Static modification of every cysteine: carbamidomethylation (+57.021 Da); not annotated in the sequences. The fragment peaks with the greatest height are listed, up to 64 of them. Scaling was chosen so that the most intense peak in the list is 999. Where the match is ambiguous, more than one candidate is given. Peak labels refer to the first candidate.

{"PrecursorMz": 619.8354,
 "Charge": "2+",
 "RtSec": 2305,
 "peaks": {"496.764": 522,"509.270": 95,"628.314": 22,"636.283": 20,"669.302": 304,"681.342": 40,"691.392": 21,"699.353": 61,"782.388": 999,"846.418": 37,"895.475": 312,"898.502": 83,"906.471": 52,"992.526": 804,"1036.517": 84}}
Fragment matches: {"496.764": "y9^2+", "509.270": "y5", "628.314": "PILCGS internal", "669.302": "y6", "782.388": "y7", "895.475": "y8", "992.526": "y9"}
Rank 1: FVPILCGSAFK (confidence 0.99)
Mods: only the fixed ones; Explained intensity: 88%; Bonds covered: 5 of 10; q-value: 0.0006

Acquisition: In terms of species, the sample is from Arabidopsis thaliana. Conditions of this sample: strain: Col-0; time: 2.5 weeks growth; medium: soil, 16 hour photoperiod. The peptides result from digestion with trypsin. Tandem mass spectra were obtained on Q Exactive.